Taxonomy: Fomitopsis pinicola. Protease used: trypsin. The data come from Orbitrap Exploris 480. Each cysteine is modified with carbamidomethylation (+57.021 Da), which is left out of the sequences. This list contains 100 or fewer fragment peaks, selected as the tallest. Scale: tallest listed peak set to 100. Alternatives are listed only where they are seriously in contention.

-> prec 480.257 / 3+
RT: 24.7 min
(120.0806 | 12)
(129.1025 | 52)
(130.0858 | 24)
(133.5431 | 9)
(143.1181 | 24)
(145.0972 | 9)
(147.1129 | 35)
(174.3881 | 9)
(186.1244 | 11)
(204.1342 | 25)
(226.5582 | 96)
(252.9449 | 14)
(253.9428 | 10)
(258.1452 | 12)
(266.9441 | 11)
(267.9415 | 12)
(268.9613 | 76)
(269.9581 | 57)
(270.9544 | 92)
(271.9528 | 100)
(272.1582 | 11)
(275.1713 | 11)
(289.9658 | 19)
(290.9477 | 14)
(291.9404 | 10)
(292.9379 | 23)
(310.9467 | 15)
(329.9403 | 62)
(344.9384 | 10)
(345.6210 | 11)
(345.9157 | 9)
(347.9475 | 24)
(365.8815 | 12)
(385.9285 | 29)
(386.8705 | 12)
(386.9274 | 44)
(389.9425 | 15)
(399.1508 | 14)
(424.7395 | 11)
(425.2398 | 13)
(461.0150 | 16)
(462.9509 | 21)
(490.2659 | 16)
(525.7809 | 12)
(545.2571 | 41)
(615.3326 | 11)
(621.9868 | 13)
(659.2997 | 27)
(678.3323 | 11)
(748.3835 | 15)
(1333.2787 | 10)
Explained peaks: 147.1129 [y1], 204.1342 [y2], 275.1713 [y3], 678.3323 [y7], 424.7395 [b8^2], 490.2659 [b9^2], 525.7809 [b10^2], 129.1025 [y1-H2O], 130.0858 [y1-NH3], 186.1244 [y2-H2O], 258.1452 [y3-NH3]
Putative peptide: HSRPGLLSMANAGK
Posterior probability: 90%
Formula: C60H103N21O18S
Matched intensity: 17%
Cleavages seen: 7 of 13
Protein: Peptidyl-prolyl cis-trans isomerase (FOMPIDRAFT_1013814, S8G408)
Location: 131-144